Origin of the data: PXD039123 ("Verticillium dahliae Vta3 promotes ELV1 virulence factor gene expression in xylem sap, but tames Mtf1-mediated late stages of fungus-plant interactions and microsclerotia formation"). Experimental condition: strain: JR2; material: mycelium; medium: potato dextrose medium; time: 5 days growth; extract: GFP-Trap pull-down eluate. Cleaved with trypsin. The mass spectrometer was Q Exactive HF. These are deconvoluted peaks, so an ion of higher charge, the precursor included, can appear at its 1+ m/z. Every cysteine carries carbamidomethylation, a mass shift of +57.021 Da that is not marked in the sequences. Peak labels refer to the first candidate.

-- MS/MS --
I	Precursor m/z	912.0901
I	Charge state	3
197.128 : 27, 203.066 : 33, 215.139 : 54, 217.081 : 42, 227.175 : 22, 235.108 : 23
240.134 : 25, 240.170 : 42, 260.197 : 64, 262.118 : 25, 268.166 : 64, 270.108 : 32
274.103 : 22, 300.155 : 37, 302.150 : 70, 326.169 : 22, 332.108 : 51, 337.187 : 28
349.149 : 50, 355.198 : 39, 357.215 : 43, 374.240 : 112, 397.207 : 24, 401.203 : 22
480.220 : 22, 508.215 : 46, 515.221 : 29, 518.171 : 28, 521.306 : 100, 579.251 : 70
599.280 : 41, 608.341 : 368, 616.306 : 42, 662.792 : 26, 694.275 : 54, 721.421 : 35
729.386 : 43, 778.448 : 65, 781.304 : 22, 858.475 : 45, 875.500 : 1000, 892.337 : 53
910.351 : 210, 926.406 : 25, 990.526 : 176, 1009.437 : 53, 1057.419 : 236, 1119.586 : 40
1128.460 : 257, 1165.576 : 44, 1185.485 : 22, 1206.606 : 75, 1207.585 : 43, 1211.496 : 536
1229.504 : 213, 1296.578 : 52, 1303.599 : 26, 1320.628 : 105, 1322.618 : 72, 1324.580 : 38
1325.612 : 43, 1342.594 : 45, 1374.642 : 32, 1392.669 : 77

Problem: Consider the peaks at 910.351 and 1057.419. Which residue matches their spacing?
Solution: The peaks are 147.068 apart, matching phenylalanine (F) with residue mass 147.068.

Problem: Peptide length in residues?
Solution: Residues: 26.

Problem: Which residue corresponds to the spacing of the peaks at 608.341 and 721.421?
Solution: The observed gap, 113.080, agrees with the residue mass of leucine or isoleucine (L/I), 113.084.

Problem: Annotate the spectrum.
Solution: y(2) +LK = 260.197 | y(3) +N = 374.240 | y(4) +F = 521.306 | y(5) +S = 608.341 | y(6) +I = 721.421 | y(7) +G = 778.448 | y(8) +P = 875.500 | y(9) +D = 990.526 | y(11) +SE = 1206.606 | y(13) +AD = 1392.669 | b(2) +DS = 203.066 | b(5) +PAH = 508.215 | b(6) +A = 579.251 | b(7) +D = 694.275 | b(8) +S = 781.304 | b(9) +E = 910.351 | b(10) +F = 1057.419 | b(11) +A = 1128.460 | b(12) +T = 1229.504 | b(13) +I = 1342.594 | y(3)-NH3 = 357.215 | y(8)-NH3 = 858.475 | y(13)-H2O = 1374.642 | b(9)-H2O = 892.337 | b(12)-H2O = 1211.496 | b(13)-H2O = 1324.580 | b(13)-H2O 2+ = 662.792 | a(5) = 480.220 | int TI-H2O = 197.128 | int TI = 215.139 | int SE = 217.081 | int SF = 235.108 | int FN = 262.118 | int PGI = 268.166 | int DPG = 270.108 | int ADS = 274.103 | int IAD = 300.155 | int DSE = 332.108 | int SFN = 349.149 | int PGIS = 355.198 | int TIAD = 401.203 | int PGISFN = 616.306

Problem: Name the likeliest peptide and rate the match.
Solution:
#1 DSPAHADSEFATIADSEDPGISFNLK (0.99)

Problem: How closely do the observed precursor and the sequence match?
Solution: The calculated m/z is 912.0875, so the error is +2.9 ppm.

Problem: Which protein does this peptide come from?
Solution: Phosphoribosylformylglycinamidine synthase (BJF96_g5979, A0AA44WK57), residues 1053 to 1078; number of other genes with the same peptide: 1.